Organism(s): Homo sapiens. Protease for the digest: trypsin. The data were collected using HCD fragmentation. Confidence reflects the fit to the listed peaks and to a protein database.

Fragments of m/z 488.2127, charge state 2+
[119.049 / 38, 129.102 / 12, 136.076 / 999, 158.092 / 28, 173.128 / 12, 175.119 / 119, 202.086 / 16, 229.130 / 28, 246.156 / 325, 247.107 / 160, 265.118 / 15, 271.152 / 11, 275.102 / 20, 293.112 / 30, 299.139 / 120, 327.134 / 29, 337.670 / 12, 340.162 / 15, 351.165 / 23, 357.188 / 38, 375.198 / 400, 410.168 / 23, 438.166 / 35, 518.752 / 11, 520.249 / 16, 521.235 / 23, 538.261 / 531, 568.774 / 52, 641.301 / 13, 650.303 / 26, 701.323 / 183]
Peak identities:
175.119  y1 +R
246.156  y2 +A
375.198  y3 +E
538.261  y4 +Y
701.323  y5 +Y
351.165  y5 2+
275.102  b2 +(-17.03)-QY
438.166  b3 +Y
158.092  y1-NH3
229.130  y2-NH3
357.188  y3-H2O
520.249  y4-H2O
521.235  y4-NH3
247.107  a2
410.168  a3
265.118  int. YE-CO
293.112  int. YE
299.139  int. YY-CO
327.134  int. YY
136.076  imm(Y)
Shortlist:
- (-17.03)-QYYYEAR, secure
Mods: cyclisation to pyroglutamate on the N-terminus; Elemental formula: C46H58N10O14; Share of listed intensity explained: 93%; Source protein: Polypeptide N-acetylgalactosaminyltransferase 16 (GALNT16, Q8N428); Position in protein: 380-386; Neutral mass: 974.411 Da